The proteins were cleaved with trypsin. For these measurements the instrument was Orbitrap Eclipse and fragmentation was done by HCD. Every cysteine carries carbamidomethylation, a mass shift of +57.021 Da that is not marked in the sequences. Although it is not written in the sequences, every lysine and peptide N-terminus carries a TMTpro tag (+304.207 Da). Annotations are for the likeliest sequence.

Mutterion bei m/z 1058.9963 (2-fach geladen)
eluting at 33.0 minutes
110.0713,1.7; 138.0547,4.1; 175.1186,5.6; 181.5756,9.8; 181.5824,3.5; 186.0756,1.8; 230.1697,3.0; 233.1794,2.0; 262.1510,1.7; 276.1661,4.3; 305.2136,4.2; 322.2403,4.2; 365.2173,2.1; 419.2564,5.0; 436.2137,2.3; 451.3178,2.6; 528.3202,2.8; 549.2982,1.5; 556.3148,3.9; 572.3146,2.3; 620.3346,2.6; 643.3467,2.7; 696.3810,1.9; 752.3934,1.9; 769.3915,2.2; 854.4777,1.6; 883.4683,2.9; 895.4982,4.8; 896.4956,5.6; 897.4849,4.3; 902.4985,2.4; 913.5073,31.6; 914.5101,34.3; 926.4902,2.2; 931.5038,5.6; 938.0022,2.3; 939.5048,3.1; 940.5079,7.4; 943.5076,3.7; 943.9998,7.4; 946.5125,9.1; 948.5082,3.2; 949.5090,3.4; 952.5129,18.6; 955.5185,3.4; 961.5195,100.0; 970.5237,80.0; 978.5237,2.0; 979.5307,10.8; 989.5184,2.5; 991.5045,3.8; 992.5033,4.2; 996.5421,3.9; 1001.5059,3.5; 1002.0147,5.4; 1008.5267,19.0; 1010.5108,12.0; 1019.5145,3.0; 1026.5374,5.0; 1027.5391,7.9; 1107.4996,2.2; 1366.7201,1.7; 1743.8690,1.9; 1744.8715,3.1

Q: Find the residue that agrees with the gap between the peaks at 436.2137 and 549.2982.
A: The match is leucine or isoleucine (L/I): gap 113.0845, residue mass 113.0841.

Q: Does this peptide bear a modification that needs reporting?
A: Yep: phosphorylation on S5 and phosphorylation on T7.

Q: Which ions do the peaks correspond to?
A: 175.1186 = y1, 262.1510 = y2, 436.2137 = y4, 549.2982 = y5, 620.3346 = y6, 913.5073 = y9, 419.2564 = b1, 556.3148 = b2, 643.3467 = b3, 895.4982 = y9-H2O, 996.5421 = y10-H3PO4, 769.3915 = b5-H3PO4, 528.3202 = a2, 110.0713 = H immonium, 305.2136 = whole tag, 914.5101 = y9 iso1

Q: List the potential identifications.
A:
#1 NHSGS[Phospho]RT[Phospho]PPVALSSSR: good
#2 NHS[Phospho]GSRT[Phospho]PPVALSSSR: speculative
The fragments leave the site open.

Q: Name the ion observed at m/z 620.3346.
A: That peak, m/z 620.3346, is y6: the last 6 residues (ALSSSR), charge 1+.

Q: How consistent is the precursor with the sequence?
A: The calculated m/z equals 1058.9967; accordingly, the error equals -0.4 ppm.

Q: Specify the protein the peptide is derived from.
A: Serine/arginine repetitive matrix protein 2 (Srrm2, Q8BTI8), residues 2050 to 2065.